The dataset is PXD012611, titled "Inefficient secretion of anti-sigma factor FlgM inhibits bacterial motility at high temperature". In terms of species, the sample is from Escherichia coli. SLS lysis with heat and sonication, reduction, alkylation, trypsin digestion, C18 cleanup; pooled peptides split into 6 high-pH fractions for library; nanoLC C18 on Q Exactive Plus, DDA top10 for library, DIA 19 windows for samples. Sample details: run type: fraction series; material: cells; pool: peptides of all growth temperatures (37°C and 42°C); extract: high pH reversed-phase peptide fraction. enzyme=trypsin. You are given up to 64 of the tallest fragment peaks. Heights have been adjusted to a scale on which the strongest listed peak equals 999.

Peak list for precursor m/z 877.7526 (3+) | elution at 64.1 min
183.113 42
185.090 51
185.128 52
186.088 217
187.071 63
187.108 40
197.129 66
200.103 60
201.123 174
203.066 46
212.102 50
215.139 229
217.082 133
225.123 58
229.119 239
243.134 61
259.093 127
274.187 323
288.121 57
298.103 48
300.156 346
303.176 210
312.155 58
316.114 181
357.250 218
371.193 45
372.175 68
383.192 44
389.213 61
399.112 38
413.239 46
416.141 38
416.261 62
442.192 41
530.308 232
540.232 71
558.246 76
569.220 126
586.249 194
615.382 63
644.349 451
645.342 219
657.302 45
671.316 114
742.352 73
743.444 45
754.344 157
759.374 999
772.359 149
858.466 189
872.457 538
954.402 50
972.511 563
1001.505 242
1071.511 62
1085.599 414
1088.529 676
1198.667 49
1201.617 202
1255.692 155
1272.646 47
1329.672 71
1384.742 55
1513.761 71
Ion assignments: y2 +QR 303.176; y3 +L 416.261; y4 +N 530.308; y5 +N 644.349; y6 +N[+0.9840] 759.374; y7 +I 872.457; y8 +E 1001.505; y9 +S 1088.529; y10 +L 1201.617; y11 +A 1272.646; y12 +G 1329.672; b2 +NA 186.088; b4 +N[+0.9840]D 416.141; b6 +GI 586.249; b8 +SV 772.359; y6-17 742.352; y9-17 1071.511; b4-17 399.112; b6-17 569.220; b8-18 754.344; b10-17 954.402; internal IS-18 183.113; internal AL 185.128; internal AN[+0.9840] 187.071; internal SV 187.108; internal AQ 200.103; internal IS 201.123; internal EI-28 215.139; internal SE 217.082; internal EI-18 225.123; internal IN[+0.9840] 229.119; internal EI 243.134; internal TEG 288.121; internal EGAL 371.193
Top hit: NAN[+0.9840]DGISVAQTTEGALSEIN[+0.9840]NNLQR (50%); else N[+0.9840]ANDGISVAQTTEGALSEIN[+0.9840]NNLQR (20%); else NAN[+0.9840]DGISVAQTTEGALSEINN[+0.9840]NLQR (15%); else N[+0.9840]ANDGISVAQTTEGALSEINN[+0.9840]NLQR (5%)
Too few site-determining ions to place the modification firmly.
Taxon: Escherichia coli